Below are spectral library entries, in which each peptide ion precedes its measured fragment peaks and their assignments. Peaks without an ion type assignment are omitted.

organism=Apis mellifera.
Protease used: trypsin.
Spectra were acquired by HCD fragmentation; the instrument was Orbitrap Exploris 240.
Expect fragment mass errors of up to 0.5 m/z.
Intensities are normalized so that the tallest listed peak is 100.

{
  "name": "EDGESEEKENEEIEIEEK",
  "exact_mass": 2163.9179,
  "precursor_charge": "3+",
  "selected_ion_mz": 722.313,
  "ions": [[276.2, 100, "y2"], [227.1, 95, "b2-H2O"], [647.4, 85, "y5"], [147.2, 68, "y1"], [258.2, 68, "y2-H2O"], [405.3, 65, "y3"], [217.1, 64, "a2"], [518.3, 59, "b5 or y4"], [760.5, 57, "y6"], [889.5, 32, "y7"], [302.1, 30, "b3"]]
}
Match confidence: firm

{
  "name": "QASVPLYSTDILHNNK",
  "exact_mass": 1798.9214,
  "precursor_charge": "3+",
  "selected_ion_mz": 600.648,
  "ions": [[183.2, 100, "b2-NH3"], [368.3, 57, "b4-H2O"], [512.3, 57, "y4"], [136.2, 54, "Imm-Y"], [578.4, 37, "b6-H2O"], [1041.7, 34, "y9"], [375.2, 33, "y3"], [1204.8, 28, "y10"], [269.2, 26, "b3-H2O"], [200.2, 25, "b2"], [172.2, 24, "a2"], [625.4, 24, "y5"], [1205.8, 22, "y10+i"], [513.3, 20, "y4+i"], [1042.7, 18, "y9+i"], [954.6, 18, "y8"], [853.5, 17, "y7"], [182.2, 16, "b2-H2O"], [738.5, 14, "y6"], [261.2, 14, "y2"], [147.2, 12, "y1"], [287.2, 12, "b3"], [626.4, 12, "y5+i"], [854.5, 9, "y7+i"]]
}
Match confidence: firm